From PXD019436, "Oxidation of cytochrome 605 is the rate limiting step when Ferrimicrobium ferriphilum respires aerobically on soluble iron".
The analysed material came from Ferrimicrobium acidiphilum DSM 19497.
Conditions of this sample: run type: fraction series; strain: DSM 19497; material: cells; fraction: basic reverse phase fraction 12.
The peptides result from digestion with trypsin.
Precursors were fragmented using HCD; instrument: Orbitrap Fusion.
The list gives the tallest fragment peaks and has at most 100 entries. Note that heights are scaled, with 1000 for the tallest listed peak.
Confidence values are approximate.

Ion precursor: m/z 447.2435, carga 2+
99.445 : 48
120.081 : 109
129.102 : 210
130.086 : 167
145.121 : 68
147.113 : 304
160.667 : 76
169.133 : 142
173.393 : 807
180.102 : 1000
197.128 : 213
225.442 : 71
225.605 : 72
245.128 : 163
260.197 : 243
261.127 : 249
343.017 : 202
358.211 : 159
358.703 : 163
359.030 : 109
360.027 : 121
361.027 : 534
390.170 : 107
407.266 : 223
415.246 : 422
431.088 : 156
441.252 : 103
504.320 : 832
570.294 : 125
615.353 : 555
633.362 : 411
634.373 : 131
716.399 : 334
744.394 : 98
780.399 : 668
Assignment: LM[+15.9949]EPFLK - confident, 99%
Modifications: oxidation on M2; Calculated monoisotopic mass: 892.4728 Da; Error: -0.4 ppm; Matched intensity: 58%; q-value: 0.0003; Protein match: L-lysine--8-amino-7-oxononanoate transaminase (bioK1, A0A0D8FYE0); Residues: 301-307; Order not shown by the fragments: none
Labelled peaks: 120.08 is immonium F | 129.10 is y1-H2O | 130.09 is y1-NH3 | 147.11 is y1 | 197.13 is b2-CH4SO | 245.13 is int PF | 260.20 is y2 | 261.13 is b2 | 358.21 is int PFL | 390.17 is b3 | 407.27 is y3 | 415.25 is precursor-CH4SO^2 | 504.32 is y4 | 570.29 is b5-CH4SO | 615.35 is y5-H2O | 633.36 is y5 | 716.40 is y6-CH4SO | 780.40 is y6